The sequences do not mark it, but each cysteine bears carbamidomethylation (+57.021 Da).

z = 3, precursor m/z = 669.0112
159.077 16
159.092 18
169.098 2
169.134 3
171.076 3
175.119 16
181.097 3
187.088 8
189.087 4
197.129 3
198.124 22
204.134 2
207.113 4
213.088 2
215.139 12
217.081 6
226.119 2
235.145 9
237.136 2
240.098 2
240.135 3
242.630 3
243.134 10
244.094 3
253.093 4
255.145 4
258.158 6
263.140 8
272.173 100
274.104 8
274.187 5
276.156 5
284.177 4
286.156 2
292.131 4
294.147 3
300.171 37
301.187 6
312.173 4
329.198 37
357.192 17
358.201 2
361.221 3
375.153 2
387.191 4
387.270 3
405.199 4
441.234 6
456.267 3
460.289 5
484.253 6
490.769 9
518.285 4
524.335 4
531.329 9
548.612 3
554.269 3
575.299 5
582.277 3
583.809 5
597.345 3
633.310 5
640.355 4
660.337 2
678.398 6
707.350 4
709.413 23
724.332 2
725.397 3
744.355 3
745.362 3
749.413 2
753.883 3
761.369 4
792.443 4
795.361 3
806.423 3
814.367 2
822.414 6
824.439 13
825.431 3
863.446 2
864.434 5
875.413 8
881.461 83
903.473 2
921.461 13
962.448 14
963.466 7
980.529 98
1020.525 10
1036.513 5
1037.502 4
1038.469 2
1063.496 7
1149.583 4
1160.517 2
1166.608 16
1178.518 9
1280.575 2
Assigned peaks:
175.119  y1 +R
361.221  y3 +VS
460.289  y4 +V
531.329  y5 +A
678.398  y6 +F
792.443  y7 +N
1036.513  y9 +DE
1149.583  y10 +L
575.299  y10 2+
753.883  y14 2+
822.414  y15 2+ +H
548.612  y15 3+
263.140  b2 +VY
903.473  y8-H2O
745.362  y14-NH3 2+
863.446  b16-H2O 2+
235.145  a2
Match: VYVHDGGKLDENFAVVSR (90%)
Modifications: none | Elemental formula: C89H137N25O28 | Error: +2.6 ppm | Intensity explained: 10% | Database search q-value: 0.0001 | Measured neutral mass: 2004.012 Da

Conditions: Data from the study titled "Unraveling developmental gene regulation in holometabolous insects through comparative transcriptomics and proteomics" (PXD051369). Organism: Bombyx mori. Cryo-milled whole animals lysed in LDS/DTT, short NuPAGE gel run, in-gel trypsin digestion, C18 StageTips; 50 cm C18 nanoLC, Orbitrap Exploris 480, positive mode, top-20 DDA; MaxQuant LFQ. The peptides result from digestion with trypsin. Instrument: Orbitrap Exploris 480, HCD.